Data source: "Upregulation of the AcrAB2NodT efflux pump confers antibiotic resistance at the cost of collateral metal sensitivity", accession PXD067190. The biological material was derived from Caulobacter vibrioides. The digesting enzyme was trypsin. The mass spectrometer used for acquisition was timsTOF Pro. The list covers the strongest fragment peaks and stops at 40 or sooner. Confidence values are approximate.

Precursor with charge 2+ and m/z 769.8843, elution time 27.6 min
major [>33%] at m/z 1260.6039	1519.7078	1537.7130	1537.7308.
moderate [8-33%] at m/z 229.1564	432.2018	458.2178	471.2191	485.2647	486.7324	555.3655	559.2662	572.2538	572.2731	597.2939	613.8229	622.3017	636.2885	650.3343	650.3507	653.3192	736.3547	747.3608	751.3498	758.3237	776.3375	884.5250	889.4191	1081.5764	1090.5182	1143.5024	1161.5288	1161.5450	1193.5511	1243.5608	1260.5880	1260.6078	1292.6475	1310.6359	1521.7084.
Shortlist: {"TTTQSAGEITGNVLF": "90%"}
Chemical formula: C66H107N17O25
Theoretical neutral mass: 1537.7624 Da
Bond coverage: 5 of 14
Measured neutral mass: 1537.754 Da
Termini: one end was not made by the enzyme
Fragment annotation:
b4 432.2018
b6-H2O 572.2731
y6 650.3507
b8-H2O 758.3237
b8 776.3375
b9 889.4191
b12 1161.5450
b13-NH3 1243.5608
b13 1260.6078